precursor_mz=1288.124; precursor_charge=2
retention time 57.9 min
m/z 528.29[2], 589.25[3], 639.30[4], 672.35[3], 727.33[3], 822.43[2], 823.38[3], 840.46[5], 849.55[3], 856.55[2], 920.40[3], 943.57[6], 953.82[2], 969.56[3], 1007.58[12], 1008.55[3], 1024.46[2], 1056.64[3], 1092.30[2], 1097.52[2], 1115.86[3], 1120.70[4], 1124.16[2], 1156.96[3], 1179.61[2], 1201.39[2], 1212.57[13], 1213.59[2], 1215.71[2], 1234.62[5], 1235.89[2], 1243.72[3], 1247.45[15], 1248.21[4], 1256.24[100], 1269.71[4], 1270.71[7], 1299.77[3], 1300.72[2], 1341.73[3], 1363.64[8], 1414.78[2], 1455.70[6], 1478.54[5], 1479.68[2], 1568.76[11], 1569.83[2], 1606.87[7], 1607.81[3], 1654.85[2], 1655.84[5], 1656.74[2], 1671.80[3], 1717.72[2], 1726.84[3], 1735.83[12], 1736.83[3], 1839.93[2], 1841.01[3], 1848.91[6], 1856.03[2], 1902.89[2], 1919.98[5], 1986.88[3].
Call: AQEQAQAIEKDENISALM[Oxidation]NAEQK
Certainty: 99%
Calculated monoisotopic mass: 2574.2232 Da
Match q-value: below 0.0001
Taxon: Staphylococcus aureus
Neutral mass: 2574.233 Da
Peak assignments: b5 (528.29), y5 (589.25), b6-NH3 (639.30), b7 (727.33), b8-H2O (822.43), b8-NH3 (823.38), b8 (840.46), y7 (849.55), y8 (920.40), b9 (969.56), y9 (1007.58), y9 isotope (1008.55), b10 (1097.52), y10 (1120.70), b11 (1212.57), b11 isotope (1213.59), y11 (1234.62), b12 (1341.73), y12 (1363.64), b13 (1455.70), b14 (1568.76), b14 isotope (1569.83), y14 (1606.87), y14 isotope (1607.81), b15 (1655.84), b15 isotope (1656.74), b16 (1726.84), y15 (1735.83), y15 isotope (1736.83), b17 (1839.93), b17 isotope (1841.01), y16 (1848.91), y17-NH3 (1902.89), y17 (1919.98), b18 (1986.88)

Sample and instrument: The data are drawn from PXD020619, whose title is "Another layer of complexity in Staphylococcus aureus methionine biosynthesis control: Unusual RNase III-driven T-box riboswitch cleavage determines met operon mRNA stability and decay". This sample is of Staphylococcus aureus subsp. aureus str. Newman origin. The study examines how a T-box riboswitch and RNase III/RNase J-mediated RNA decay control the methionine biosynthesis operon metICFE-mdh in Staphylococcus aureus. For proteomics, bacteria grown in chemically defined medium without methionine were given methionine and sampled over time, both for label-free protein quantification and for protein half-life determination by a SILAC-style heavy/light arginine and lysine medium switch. The enzyme used for digestion was trypsin. Fragmentation used: CID. Low-resolution MS/MS; allow 0.5 m/z on fragment masses.